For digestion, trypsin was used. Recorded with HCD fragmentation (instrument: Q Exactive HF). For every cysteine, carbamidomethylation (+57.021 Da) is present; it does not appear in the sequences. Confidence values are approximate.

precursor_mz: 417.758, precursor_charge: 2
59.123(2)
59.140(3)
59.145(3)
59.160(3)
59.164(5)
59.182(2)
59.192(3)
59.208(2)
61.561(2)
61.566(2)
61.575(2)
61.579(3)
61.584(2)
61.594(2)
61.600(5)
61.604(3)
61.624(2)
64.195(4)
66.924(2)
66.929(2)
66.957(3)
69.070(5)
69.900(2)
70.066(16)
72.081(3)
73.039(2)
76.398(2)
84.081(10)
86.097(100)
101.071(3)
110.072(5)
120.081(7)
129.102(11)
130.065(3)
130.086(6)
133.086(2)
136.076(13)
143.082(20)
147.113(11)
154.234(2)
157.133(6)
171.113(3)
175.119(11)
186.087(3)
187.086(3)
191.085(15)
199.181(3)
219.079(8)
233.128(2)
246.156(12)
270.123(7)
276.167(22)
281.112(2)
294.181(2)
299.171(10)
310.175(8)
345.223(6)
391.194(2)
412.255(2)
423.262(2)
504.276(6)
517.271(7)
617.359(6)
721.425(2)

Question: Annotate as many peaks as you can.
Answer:
147.113	y1
310.175	y2
423.262	y3
721.425	y6
171.113	b2
299.171	b3
412.255	b4
129.102	y1-H2O
130.086	y1-NH3
84.081	imm. K-NH3
86.097	imm. L/I
101.071	imm. Q
136.076	imm. Y

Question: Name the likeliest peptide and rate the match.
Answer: {"IGQIIYK": "firm"}

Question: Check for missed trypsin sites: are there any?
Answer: Missed cleavages: none.

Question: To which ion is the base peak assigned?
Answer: The peak at m/z 86.097 is the ion imm. L/I, which here means the immonium ion of leucine or isoleucine.

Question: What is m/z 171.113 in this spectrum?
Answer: The ion b2 accounts for m/z 171.113: the first 2 residues (IG), charge 1+.